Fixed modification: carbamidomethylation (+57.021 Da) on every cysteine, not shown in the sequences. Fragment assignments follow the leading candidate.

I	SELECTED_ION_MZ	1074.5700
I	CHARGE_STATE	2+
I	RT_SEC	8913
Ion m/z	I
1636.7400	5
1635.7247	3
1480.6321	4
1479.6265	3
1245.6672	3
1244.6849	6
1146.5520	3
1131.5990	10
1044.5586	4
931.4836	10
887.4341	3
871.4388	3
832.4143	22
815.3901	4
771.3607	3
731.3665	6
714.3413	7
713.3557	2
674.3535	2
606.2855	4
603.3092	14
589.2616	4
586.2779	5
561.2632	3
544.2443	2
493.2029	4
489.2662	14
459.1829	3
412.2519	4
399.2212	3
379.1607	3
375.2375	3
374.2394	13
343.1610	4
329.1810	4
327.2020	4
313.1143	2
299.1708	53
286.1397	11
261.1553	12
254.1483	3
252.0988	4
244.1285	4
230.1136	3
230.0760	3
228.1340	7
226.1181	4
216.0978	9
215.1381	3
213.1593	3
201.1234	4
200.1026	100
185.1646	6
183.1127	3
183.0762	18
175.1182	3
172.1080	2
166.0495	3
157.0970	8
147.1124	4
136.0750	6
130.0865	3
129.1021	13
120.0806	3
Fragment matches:
b2: 200.1026
b3: 299.1708
y7: 832.4143
b2-NH3: 183.0762
y4: 489.2662
y5: 603.3092
y3: 374.2394
y1-H2O: 129.1021
y2: 261.1553
y8: 931.4836
y10: 1131.5990
int NT: 216.0978
int QV: 228.1340
y6-NH3: 714.3413
imm(Y): 136.0750
int VI-CO: 185.1646
y6: 731.3665
y11: 1244.6849
y5-NH3: 586.2779
b4: 412.2519
y7-NH3: 815.3901
y9: 1044.5586
int NTNY: 493.2029
y1: 147.1124
int VIN: 327.2020
int INT: 329.1810
int LS: 201.1234
y2-NH3: 244.1285
int NN[Deamidated]L: 343.1610
int VI: 213.1593
int TQNN[Deamidated]: 459.1829
int TQ: 230.1136
int LS-H2O: 183.1127
int NN[Deamidated]: 230.0760
int TNY: 379.1607
y1-NH3: 130.0865
a2: 172.1080
Candidates, best first:
- AQVINTNYLSLVTQNN[Deamidated]LNK (confident, 98%)
PTMs: deamidation on N16
Calculated mass: 2147.1222 Da
Precursor error: +1.5 ppm
Share of listed intensity explained: 80%
Precursor neutral mass: 2147.125 Da
Order not fixed by the main ion series: A1-Q2, N5-Y8

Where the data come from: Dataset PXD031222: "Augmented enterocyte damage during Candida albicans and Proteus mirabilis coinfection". The study's record names Candida albicans and Proteus mirabilis HI4320. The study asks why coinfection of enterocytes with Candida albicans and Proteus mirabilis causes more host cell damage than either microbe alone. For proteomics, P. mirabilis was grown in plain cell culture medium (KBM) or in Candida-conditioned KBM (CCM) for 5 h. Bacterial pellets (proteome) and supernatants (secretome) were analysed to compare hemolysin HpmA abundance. Sample details: strain: HI4320; medium: KBM cell culture medium; treatment: none (unconditioned medium); time: 5 h. The protease used was trypsin. What were the spectra measured on? Q Exactive HF.